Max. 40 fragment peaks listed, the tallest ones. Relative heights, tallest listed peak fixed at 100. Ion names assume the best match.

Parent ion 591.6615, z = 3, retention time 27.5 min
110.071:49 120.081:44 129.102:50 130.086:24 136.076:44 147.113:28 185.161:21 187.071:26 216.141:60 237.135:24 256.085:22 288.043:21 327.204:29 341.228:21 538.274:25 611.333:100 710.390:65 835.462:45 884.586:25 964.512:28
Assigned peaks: 147.113 (y1 +K); 835.462 (y7); 964.512 (y8 +E); 237.135 (b2 +HV); 611.333 (b6); 710.390 (b7 +V); 129.102 (y1-18); 130.086 (y1-17); 187.071 (int(EG)); 327.204 (int(GAVV)); 110.071 (imm H); 120.081 (imm F)
Interpretation: HVVFGAVVEGFENIKK, probable
Formula: C83H129N21O22 | Monoisotopic mass: 1771.9621 Da | Precursor error: +0.3 ppm | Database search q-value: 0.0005 | From protein: Peptidyl-prolyl cis-trans isomerase (H312_02792, A0A059EY03)

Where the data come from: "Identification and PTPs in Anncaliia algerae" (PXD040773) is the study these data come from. The sample is from Anncaliia algerae. The study sought new polar tube proteins of the microsporidian Anncaliia algerae. Polar tubes were purified from germinated spores, and their proteins were extracted in three ways (total extract, SDS extract, and sequential SDS then DTT extract) and identified by LC-MS/MS. Recorded for this sample: material: purified polar tubes from germinated spores; extract: sequential extract: 2.5% SDS, then 2.5% SDS with 100 mM DTT. The proteins were cleaved with trypsin. The spectra come from Q Exactive HF, and fragmentation was by HCD.